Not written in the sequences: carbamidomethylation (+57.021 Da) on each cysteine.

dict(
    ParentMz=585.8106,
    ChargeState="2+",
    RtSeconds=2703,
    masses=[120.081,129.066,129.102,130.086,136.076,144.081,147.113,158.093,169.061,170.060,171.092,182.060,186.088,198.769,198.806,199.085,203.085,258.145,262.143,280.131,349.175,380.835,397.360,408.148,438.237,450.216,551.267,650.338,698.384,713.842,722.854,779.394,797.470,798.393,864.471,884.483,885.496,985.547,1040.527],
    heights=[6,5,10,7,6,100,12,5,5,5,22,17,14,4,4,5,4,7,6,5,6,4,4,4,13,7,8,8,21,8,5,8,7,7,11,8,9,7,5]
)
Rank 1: ANTSVFLYQK (confident, 99%)
Modifications: none
Formula: C54H83N13O16
Monoisotopic mass: 1169.6081 Da
Intensity explained: 32%
Bond coverage: 6 of 9
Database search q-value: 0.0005
Protein: DNA, SC010 (AO090010000039, Q2TXR5)
Protein positions: 124-133
Residues whose order the peaks leave open: A1-N2, F6-L7, Y8-Q9
Explained peaks: 120.081 is imm(F), 129.102 is y1-H2O, 130.086 is y1-NH3, 136.076 is imm(Y), 147.113 is y1, 158.093 is a2, 169.061 is b2-NH3, 186.088 is b2, 258.145 is y2-NH3, 438.237 is y3, 698.384 is y5, 797.470 is y6, 884.483 is y7, 985.547 is y8

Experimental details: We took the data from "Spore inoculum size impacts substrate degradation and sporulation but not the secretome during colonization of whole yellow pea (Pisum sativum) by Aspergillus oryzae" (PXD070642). The study covers Lathyrus oleraceus and Aspergillus oryzae RIB40. The study asks how spore inoculum size affects solid-state fermentation of whole yellow pea by Aspergillus oryzae, grown for 7 days. Aqueous extracts of colonized peas from different inoculum sizes were compared by secretome proteomics, alongside enzyme assays, colonization, biomass loss and sporulation. Sample conditions: material: aqueous extract of colonized pea; time: 7 days; medium: whole yellow pea (solid-state fermentation). The sample was digested using trypsin. Source instrument: Orbitrap Exploris 480.